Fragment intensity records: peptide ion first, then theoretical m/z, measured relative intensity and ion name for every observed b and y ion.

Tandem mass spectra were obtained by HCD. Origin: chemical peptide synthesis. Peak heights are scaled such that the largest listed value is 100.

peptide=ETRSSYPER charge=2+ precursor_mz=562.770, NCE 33
175.119	100	y1
401.214	23	y3
447.725	6	y7²⁺
498.249	21	y8²⁺
564.278	10	y4
651.310	12	y5
738.342	31	y6

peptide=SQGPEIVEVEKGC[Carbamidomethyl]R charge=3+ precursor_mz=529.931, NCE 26
175.119	1	y1
216.098	20	b2
260.637	1	y4²⁺
273.119	4	b3
335.150	1	y2
374.692	1	y6²⁺
392.171	2	y3
439.213	4	y7²⁺
488.748	4	y8²⁺
520.266	2	y4
545.290	4	y9²⁺
609.811	3	y10²⁺
649.309	3	y5
658.337	15	y11²⁺
686.848	100	y12²⁺
711.367	1	b7
748.377	2	y6
877.420	5	y7
976.488	5	y8
1089.572	1	y9
1218.615	1	y10

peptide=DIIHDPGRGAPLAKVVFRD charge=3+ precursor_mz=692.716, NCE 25
134.045	7	y1
229.118	17	b2
342.202	3	b3
382.227	2	y6²⁺
437.214	2	y3
479.261	10	b4
481.246	3	b9²⁺
516.765	9	b10²⁺
522.814	12	y9²⁺
536.283	6	y4
586.843	3	y11²⁺
594.288	39	b5
621.833	8	b12²⁺
635.351	14	y5
657.352	11	b13²⁺
721.399	13	b14²⁺
741.931	100	y14²⁺
763.446	5	y6
770.933	6	b15²⁺
799.444	27	y15²⁺
834.483	4	y7
867.974	35	y16²⁺
924.516	13	y17²⁺
1032.522	5	b10
1044.620	4	y9

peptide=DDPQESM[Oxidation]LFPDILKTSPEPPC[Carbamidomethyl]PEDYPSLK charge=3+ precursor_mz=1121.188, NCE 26
147.113	3	y1
231.061	2	b2
260.197	2	y2
328.114	4	b3
444.282	18	y4
456.173	12	b4
554.753	2	y9²⁺
585.215	19	b5
603.279	2	y10²⁺
607.345	26	y5
651.805	100	y11²⁺
672.247	8	b6
716.327	1	y12²⁺
722.372	3	y6
764.853	12	y13²⁺
808.369	5	y14²⁺
819.283	8	b7
851.415	2	y7
858.893	1	y15²⁺
873.916	1	b15²⁺
917.432	2	b16²⁺
922.940	10	y16²⁺
932.367	20	b8
948.467	10	y8
979.482	8	y17²⁺
1030.480	3	b18²⁺
1036.024	5	y18²⁺
1079.435	24	b9
1093.538	2	y19²⁺
1108.498	2	y9
1142.064	58	y20²⁺
1205.551	6	y10
1215.599	23	y21²⁺
1272.141	11	y22²⁺
1302.604	33	y11
1345.658	7	y23²⁺
1389.174	18	y24²⁺
1453.696	8	y25²⁺
1517.683	3	b13
1517.725	3	y26²⁺
1528.699	18	y13
1615.731	5	y14
1716.779	4	y15
1833.858	2	b16
1844.874	1	y16

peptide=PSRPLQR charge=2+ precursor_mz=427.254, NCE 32
175.119	64	y1
185.092	9	b2
257.161	4	y4²⁺
276.169	3	b5²⁺
303.178	4	y2
335.211	7	y5²⁺
340.198	7	b6²⁺
341.193	32	b3
378.727	14	y6²⁺
416.262	2	y3
513.314	100	y4
551.330	13	b5
679.389	38	b6

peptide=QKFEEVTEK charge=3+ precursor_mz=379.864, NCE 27
147.113	40	y1
189.105	5	y3²⁺
238.639	5	y4²⁺
257.161	1	b2
267.140	1	b4²⁺
276.155	19	y2
331.661	1	b5²⁺
377.203	100	y3
404.229	2	b3
476.271	33	y4
505.264	6	y8²⁺
533.272	2	b4
605.314	16	y5
662.314	4	b5
734.357	9	y6
761.383	1	b6
881.425	11	y7

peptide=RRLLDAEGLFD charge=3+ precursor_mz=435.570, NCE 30
134.045	34	y1
281.113	19	y2
327.706	30	b5²⁺
363.224	2	b6²⁺
427.746	15	b7²⁺
456.257	100	b8²⁺
512.799	92	b9²⁺
586.333	16	b10²⁺
654.405	1	b5
911.506	10	b8
1024.590	4	b9

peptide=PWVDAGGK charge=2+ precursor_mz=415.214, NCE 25
147.113	5	y1
204.134	5	y2
261.156	7	y3
284.139	46	b2
332.193	39	y4
366.687	2	y7²⁺
383.208	5	b3
447.220	23	y5
498.235	14	b4
546.288	100	y6
569.272	1	b5
626.293	1	b6
683.315	1	b7
732.367	93	y7

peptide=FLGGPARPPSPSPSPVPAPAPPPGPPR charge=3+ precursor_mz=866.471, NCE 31
175.119	12	y1
261.160	11	b2
310.679	4	y6²⁺
318.181	2	b3
359.206	86	y7²⁺
443.251	37	y9²⁺
523.299	8	y5
527.296	17	y11²⁺
620.352	10	y6
625.356	2	y13²⁺
674.854	4	b14²⁺
699.394	15	b7
717.399	49	y15²⁺
717.404	49	y7
723.380	3	b15²⁺
772.915	8	b16²⁺
788.441	4	y8
856.960	3	b18²⁺
885.494	60	y9
950.010	4	y20²⁺
956.531	17	y10
980.531	8	b10
1053.584	100	y11
1112.105	4	y23²⁺
1164.616	14	b12
1169.127	21	y25²⁺
1249.705	4	y13
1348.701	11	b14
1544.822	21	b16

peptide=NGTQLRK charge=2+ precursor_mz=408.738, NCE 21
147.113	23	y1
172.072	35	b2
273.119	19	b3
303.214	12	y2
323.206	39	y5²⁺
335.685	7	b6²⁺
351.716	100	y6²⁺
416.298	29	y3
544.357	69	y4
645.404	37	y5
670.363	23	b6
702.426	31	y6

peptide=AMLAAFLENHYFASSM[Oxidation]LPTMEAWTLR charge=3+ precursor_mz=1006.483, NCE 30
175.119	5	y1
203.085	16	b2
288.203	2	y2
316.169	17	b3
387.206	8	b4
389.251	7	y3
458.243	8	b5
552.779	12	y9²⁺
575.330	8	y4
605.312	6	b6
609.321	2	y10²⁺
646.367	12	y5
740.358	2	b13²⁺
775.410	11	y6
906.450	11	y7
1007.498	24	y8
1098.540	7	b10
1104.551	100	y9
1217.635	15	y10
1261.603	7	b11
1280.604	5	y21²⁺
1351.641	2	y23²⁺
1408.672	6	b12
1479.709	7	b13
1609.771	2	y14